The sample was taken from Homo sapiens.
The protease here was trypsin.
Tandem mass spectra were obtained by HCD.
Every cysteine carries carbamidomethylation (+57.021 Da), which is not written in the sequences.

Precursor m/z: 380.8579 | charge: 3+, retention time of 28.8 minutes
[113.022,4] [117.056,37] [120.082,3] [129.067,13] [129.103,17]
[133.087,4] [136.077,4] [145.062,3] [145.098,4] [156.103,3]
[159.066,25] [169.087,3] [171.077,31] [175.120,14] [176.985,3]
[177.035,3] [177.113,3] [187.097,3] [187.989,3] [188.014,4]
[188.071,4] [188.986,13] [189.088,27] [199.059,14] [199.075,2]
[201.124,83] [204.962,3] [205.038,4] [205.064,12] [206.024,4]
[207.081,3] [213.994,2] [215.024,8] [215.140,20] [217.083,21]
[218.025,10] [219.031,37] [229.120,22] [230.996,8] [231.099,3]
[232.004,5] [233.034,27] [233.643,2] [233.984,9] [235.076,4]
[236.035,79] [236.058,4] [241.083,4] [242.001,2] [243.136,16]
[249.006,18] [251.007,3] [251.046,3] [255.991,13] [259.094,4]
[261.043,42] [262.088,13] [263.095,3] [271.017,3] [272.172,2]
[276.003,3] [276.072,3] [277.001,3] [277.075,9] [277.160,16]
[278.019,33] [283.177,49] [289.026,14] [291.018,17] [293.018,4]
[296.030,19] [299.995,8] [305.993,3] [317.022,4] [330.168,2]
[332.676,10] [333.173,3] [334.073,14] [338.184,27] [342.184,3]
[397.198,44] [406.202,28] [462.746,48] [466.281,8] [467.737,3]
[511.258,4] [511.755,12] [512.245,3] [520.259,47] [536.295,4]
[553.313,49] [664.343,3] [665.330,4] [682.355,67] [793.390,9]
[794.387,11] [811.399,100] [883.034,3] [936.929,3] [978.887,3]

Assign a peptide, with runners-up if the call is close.
TDIEESKYR
Match confidence: 0.99

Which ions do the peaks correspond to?
175.120 y1; 338.184 y2; 466.281 y3; 233.643 y3 2+; 553.313 y4; 277.160 y4 2+; 682.355 y5; 811.399 y6; 406.202 y6 2+; 462.746 y7 2+; 520.259 y8 2+; 217.083 b2; 330.168 b3; 664.343 y5-H2O; 665.330 y5-NH3; 332.676 y5-H2O 2+; 793.390 y6-H2O; 397.198 y6-H2O 2+; 511.258 y8-H2O 2+; 199.075 b2-H2O; 189.088 a2; 136.077 immonium Y